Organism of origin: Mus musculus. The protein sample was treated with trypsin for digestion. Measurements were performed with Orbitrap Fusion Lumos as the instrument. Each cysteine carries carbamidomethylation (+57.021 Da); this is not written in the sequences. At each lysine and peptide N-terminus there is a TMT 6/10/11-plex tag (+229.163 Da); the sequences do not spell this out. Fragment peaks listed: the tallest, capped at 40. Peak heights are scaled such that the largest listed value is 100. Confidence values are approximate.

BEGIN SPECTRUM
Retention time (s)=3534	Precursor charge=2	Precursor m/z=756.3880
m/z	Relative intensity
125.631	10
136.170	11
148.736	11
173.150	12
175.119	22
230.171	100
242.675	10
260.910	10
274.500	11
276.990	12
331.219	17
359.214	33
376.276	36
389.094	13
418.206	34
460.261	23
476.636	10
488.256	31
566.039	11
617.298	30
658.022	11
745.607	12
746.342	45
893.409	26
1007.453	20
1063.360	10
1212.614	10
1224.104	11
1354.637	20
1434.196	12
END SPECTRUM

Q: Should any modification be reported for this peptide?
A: No modification to report.

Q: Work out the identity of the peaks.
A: y(1)+ (376.276) | b(1)+ (359.214) | b(2)+ (488.256) | b(3)+ (617.298) | b(4)+ (746.342) | b(5)+ (893.409) | b(6)+ (1007.453) | a(1)+ (331.219) | a(2)+ (460.261) | tag ion (230.171)

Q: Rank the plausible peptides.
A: EEEEFNEK
Est. probability: 0.99

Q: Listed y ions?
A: y1.